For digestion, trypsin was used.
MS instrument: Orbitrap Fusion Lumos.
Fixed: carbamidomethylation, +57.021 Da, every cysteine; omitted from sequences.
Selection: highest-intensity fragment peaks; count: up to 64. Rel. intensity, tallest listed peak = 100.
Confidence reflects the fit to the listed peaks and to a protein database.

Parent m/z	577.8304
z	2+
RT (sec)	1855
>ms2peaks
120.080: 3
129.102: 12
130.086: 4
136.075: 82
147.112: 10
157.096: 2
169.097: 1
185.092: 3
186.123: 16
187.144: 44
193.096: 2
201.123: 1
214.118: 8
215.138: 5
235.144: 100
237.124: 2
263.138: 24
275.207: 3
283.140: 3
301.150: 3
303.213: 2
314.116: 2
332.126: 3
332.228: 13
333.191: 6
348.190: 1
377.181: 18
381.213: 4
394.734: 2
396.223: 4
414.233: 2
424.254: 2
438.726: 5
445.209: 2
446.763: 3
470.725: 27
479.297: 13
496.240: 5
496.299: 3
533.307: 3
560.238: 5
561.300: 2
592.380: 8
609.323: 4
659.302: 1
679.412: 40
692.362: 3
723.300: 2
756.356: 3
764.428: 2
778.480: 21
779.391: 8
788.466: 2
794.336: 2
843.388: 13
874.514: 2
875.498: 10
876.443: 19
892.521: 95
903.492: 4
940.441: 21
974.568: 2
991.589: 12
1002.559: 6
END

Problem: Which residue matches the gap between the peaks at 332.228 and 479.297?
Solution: The spacing comes out at 147.069. That corresponds to phenylalanine (F), residue mass 147.068.

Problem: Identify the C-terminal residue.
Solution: Residue: lysine (K).

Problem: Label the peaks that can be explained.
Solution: 120.080 imm. F | 129.102 y1-H2O | 130.086 y1-NH3 | 136.075 imm. Y | 147.112 y1 | 186.123 int. GK | 201.123 int. SL | 214.118 int. VN | 235.144 a2 | 263.138 b2 | 275.207 y2 | 283.140 int. NVS-H2O | 301.150 int. NVS | 332.228 y3 | 333.191 int. FGK | 348.190 int. SLF | 377.181 b3 | 414.233 int. NVSL | 446.763 y8^2 | 479.297 y4 | 496.299 y9^2 | 592.380 y5 | 679.412 y6 | 778.480 y7 | 874.514 y8-H2O | 875.498 y8-NH3 | 892.521 y8 | 974.568 y9-NH3 | 991.589 y9

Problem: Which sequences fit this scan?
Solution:
- YVNVSLFGKK: 0.99
Further peaks fit a co-eluting peptide: TIPSM(+15.99)LDYAK (2+), giving 215.138 b2 | 381.213 y3 | 496.240 y4 | 609.323 y5 | 756.356 y6 | 843.388 y7 | 940.441 y8